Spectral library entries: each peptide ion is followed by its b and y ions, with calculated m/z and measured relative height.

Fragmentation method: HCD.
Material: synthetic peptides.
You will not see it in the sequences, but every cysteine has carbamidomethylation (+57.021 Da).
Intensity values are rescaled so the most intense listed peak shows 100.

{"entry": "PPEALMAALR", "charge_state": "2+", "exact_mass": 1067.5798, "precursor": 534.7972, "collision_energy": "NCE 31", "productMz": [175.119,195.113,324.155,359.240,395.193,430.277,486.271,561.318,674.402,745.439,874.482,971.534], "height": [15,3,5,4,4,12,100,23,17,45,35,75], "label": ["y1+","b2+","b3+","y3+","b4+","y4+","y9++","y5+","y6+","y7+","y8+","y9+"]}

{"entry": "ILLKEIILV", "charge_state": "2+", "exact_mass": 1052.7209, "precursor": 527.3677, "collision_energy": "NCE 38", "productMz": [118.086,227.175,231.170,340.259,468.354,597.397,710.481,714.476,823.565,936.649], "height": [42,49,47,14,13,90,100,2,41,3], "label": ["y1+","b2+","y2+","b3+","b4+","b5+","b6+","y6+","b7+","b8+"]}

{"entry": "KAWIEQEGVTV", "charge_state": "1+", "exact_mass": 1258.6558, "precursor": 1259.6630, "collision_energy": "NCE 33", "productMz": [200.139,219.134,386.219,499.303,504.266,628.345,632.325,756.404,761.368,885.446,942.468,1041.536,1060.531,1142.584], "height": [14,13,69,100,3,88,7,57,4,74,54,90,4,25], "label": ["b2+","y2+","b3+","b4+","y5+","b5+","y6+","b6+","y7+","b7+","b8+","b9+","y9+","b10+"]}

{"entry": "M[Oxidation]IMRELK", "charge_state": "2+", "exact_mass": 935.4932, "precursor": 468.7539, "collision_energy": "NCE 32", "productMz": [147.113,260.197,261.127,274.638,338.694,339.159,389.239,392.167,395.236,545.341,676.381,789.465,790.395], "height": [56,52,12,2,2,18,2,3,9,15,100,21,29], "label": ["y1+","y2+","b2+","b4++","y5++","b5++","y3+","b3+","y6++","y4+","y5+","y6+","b6+"]}

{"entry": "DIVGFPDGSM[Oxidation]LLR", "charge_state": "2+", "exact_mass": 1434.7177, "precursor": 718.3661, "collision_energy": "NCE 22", "productMz": [175.119,229.118,328.187,385.208,452.731,526.266,532.277,554.776,604.311,692.376,807.403,904.456,1051.524,1108.546,1207.614], "height": [3,20,11,21,15,7,28,2,29,2,2,100,8,26,4], "label": ["y1+","b2+","b3+","b4+","y8++","y9++","b5+","y10++","y11++","y6+","y7+","y8+","y9+","y10+","y11+"]}

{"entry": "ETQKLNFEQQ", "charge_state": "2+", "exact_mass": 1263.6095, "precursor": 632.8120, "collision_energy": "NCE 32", "productMz": [147.076,231.098,275.135,359.156,404.178,431.227,487.251,495.748,551.246,559.777,600.335,665.289,714.378,778.373,861.446,906.468,990.489,1034.526,1118.548], "height": [100,7,27,6,4,2,6,1,5,1,21,2,17,2,13,13,12,6,6], "label": ["y1+","b2+","y2+","b3+","y3+","b7++","b4+","b8++","y4+","b9++","b5+","y5+","b6+","y6+","b7+","y7+","b8+","y8+","b9+"]}

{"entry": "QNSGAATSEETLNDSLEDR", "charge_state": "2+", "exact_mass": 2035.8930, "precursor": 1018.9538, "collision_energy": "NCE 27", "productMz": [175.119,243.109,419.188,458.199,619.305,734.332,848.374,961.458,1062.506,1191.549,1320.591,1407.623,1508.671,1579.708], "height": [31,30,46,31,47,42,46,34,65,51,38,100,74,51], "label": ["y1+","b2+","y3+","b5+","y5+","y6+","y7+","y8+","y9+","y10+","y11+","y12+","y13+","y14+"]}

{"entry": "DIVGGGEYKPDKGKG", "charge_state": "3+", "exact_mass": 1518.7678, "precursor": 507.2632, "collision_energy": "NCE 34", "productMz": [204.134,229.118,261.156,301.169,328.187,365.216,389.251,446.748,504.278,511.269,539.780,568.291,596.801,601.330,646.336,729.425,892.489,1021.531,1078.553,1135.574,1192.596], "height": [8,42,13,1,3,1,18,3,2,1,5,18,100,35,84,8,8,1,1,2,2], "label": ["y2+","b2+","y3+","y6++","b3+","y7++","y4+","y8++","y5+","y9++","y10++","y11++","y12++","y6+","y13++","y7+","y8+","y9+","y10+","y11+","y12+"]}

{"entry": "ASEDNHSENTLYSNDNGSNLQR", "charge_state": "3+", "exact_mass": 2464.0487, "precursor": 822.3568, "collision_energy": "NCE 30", "productMz": [159.076,175.119,303.178,403.146,416.262,492.686,509.239,530.305,543.210,552.755,599.752,617.337,634.287,654.248,674.358,741.280,788.401,870.322,903.428,984.365,1017.471,1085.413,1089.476,1104.503,1198.497,1267.566,1361.560,1380.650], "height": [7,28,25,2,17,8,3,23,44,3,6,21,7,15,64,7,67,16,54,25,45,51,5,100,46,58,15,4], "label": ["b2+","y1+","y2+","b4+","y3+","b9++","y9++","y4+","b10++","y10++","b11++","y5+","y11++","b6+","y6+","b7+","y7+","b8+","y8+","b9+","y9+","b10+","y19++","y10+","b11+","y11+","b12+","y12+"]}

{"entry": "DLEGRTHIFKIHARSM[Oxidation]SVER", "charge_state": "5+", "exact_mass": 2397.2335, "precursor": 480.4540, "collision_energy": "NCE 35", "productMz": [175.119,229.118,304.162,358.161,363.514,401.208,403.230,405.199,440.719,443.907,461.741,476.237,483.265,490.262,492.930,530.624,535.275,544.767,576.310,601.309,609.993,665.356,666.011,672.331,681.034,724.048,738.891,795.433,809.390,922.474], "height": [54,35,12,2,42,16,10,4,4,16,2,50,3,9,38,19,9,100,5,76,2,46,3,3,3,2,44,4,4,1], "label": ["y1+","b2+","y2+","b3+","y9+++","y10+++","y3+","b7++","y7++","y11+++","b8++","y8++","b12+++","y4+","y12+++","y13+++","b9++","y9++","y14+++","y10++","y15+++","y11++","b17+++","b6+","y17+++","y18+++","y12++","y13++","b7+","b8+"]}

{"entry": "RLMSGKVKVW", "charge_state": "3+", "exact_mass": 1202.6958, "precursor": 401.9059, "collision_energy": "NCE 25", "productMz": [205.097,266.168,270.192,304.166,330.216,358.726,386.729,401.233,402.242,432.261,450.776,488.265,500.310,531.329,545.286,673.381,772.450], "height": [15,2,3,3,2,1,2,4,100,3,12,3,16,6,10,2,3], "label": ["y1+","y4++","b2+","y2+","y5++","y6++","b7++","b3+","y7++","y3+","b8++","b4+","b9++","y4+","b5+","b6+","b7+"]}